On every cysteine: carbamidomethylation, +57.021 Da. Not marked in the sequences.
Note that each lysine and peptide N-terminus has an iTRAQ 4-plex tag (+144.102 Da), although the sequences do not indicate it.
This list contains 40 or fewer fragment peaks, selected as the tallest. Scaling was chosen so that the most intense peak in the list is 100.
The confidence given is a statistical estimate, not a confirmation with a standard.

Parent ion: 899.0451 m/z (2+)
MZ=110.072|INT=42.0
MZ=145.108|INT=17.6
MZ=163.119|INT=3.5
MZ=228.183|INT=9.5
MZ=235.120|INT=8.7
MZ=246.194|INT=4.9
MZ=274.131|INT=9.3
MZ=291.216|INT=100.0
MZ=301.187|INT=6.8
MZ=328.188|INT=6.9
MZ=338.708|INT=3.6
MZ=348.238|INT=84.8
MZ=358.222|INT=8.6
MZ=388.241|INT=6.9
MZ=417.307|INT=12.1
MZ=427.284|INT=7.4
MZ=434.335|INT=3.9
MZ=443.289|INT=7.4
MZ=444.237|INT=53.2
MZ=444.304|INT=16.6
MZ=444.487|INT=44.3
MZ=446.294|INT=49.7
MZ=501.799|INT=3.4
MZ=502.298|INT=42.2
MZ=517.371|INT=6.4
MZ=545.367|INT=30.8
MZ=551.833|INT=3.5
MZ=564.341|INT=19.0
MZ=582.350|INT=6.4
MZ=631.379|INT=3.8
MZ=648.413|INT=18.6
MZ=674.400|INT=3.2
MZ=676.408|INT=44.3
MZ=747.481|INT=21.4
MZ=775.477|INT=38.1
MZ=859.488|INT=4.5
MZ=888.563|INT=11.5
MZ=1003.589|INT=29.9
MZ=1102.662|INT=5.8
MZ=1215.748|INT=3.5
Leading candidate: KQMVIDVLHPGK
How sure: very strong
Other candidates: nothing close
PTMs: only the fixed ones
Mass error: +2.7 ppm
Explained intensity: 70%
Cleavages seen: 10 of 11
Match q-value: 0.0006
Protein: Small ribosomal subunit protein eS24 (RPS24, P62847)
Organism: Homo sapiens
Order not fixed by the main ion series: H9-P10
Fragment matches: 110.072: H immonium | 145.108: whole tag | 235.120: internal HP | 291.216: y1 | 328.188: internal VID | 348.238: y2 | 417.307: b1 | 427.284: y3-H2O | 502.298: b6^2 | 517.371: a2 | 545.367: b2 | 551.833: b7^2 | 564.341: y4-H2O | 582.350: y4 | 648.413: a3 | 676.408: b3 | 747.481: a4 | 775.477: b4 | 888.563: b5 | 1003.589: b6 | 1102.662: b7 | 1215.748: b8

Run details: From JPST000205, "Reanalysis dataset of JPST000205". This sample is of Homo sapiens origin. iTRAQ 4-plex labelled peptides from HCT116 clones, SCX fractionation, reversed-phase LC-MS/MS on LTQ Orbitrap Velos with HCD (and CID) fragmentation. Sample conditions: strain: HCT116; material: cells; health: colorectal cancer; itraq mix: metastatic clone (116, 117) vs non-metastatic parent clone (114, 115). Digest: trypsin. The instrument used was LTQ Orbitrap Velos.